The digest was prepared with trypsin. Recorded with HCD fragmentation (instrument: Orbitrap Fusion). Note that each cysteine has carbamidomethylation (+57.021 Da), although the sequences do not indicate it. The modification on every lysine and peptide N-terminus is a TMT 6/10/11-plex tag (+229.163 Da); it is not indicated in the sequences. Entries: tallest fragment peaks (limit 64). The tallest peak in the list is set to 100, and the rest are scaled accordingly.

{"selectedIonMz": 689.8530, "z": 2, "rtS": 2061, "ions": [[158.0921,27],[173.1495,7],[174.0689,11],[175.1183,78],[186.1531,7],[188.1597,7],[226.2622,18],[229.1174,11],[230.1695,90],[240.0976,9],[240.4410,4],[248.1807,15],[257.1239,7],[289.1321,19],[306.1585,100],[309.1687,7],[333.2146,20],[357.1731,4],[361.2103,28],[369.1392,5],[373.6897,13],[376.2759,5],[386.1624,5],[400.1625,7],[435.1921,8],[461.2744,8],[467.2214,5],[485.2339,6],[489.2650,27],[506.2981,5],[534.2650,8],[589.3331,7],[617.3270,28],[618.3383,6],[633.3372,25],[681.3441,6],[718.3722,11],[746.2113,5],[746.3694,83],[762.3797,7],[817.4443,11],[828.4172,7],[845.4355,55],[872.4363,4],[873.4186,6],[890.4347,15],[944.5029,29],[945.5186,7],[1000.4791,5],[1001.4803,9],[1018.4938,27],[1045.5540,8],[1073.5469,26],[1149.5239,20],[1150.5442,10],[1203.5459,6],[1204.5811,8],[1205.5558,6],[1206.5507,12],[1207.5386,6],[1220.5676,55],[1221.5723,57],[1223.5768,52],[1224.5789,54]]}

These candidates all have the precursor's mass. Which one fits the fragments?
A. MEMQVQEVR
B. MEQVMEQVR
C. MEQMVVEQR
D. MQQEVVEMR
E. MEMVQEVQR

Best fit: D
b and y ions with a match: 4 for A, 4 for B, 4 for C, 15 for D and 4 for E.

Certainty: 99%
Assigned peaks: 158.09 (y1-NH3+); 175.12 (y1+); 229.12 (internal EV); 230.17 (cleaved tag); 257.12 (internal QQ); 289.13 (y2-NH3+); 306.16 (y2+); 333.21 (a1+); 357.17 (internal QEV); 361.21 (b1+); 386.16 (internal QQE); 461.27 (a2+); 485.23 (internal QQEV); 489.27 (b2+); 534.27 (y4+); 589.33 (a3+); 617.33 (b3+); 633.34 (y5+); 681.34 (p-NH3++); 718.37 (a4+); 746.37 (b4+); 762.38 (y6+); 817.44 (a5+); 828.42 (b5-NH3+); 845.44 (b5+); 872.44 (y7-H2O+); 873.42 (y7-NH3+); 890.43 (y7+); 944.50 (b6+); 1000.48 (y8-H2O+); 1018.49 (y8+); 1045.55 (a7+); 1073.55 (b7+); 1204.58 (b8+)